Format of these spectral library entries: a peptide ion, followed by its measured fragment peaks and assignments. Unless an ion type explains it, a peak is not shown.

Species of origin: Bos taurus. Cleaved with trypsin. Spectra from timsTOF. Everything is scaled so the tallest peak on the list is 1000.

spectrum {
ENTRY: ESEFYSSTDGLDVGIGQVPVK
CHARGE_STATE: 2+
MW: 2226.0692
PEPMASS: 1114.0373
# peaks
{328.115, 973} b3-H2O
{343.237, 989} y3
{440.180, 130} internal EFY
{442.295, 149} y4
{570.351, 466} y5
{627.380, 530} y6
{638.248, 103} b5-H2O
{656.262, 127} b5
{725.271, 164} b6-H2O
{743.289, 423} b6
{797.486, 1000} y8
{830.319, 137} b7
{896.551, 314} y9
{913.374, 166} b8-H2O
{941.477, 399} y18^2
{1005.999, 122} y19^2
{1011.569, 211} y10
{1103.412, 152} b10
{1104.407, 167} b10 iso1
{1124.649, 112} y11
{1181.679, 144} y12
{1216.493, 385} b11
{1296.701, 549} y13
{1397.777, 112} y14
}
Estimated confidence: 99%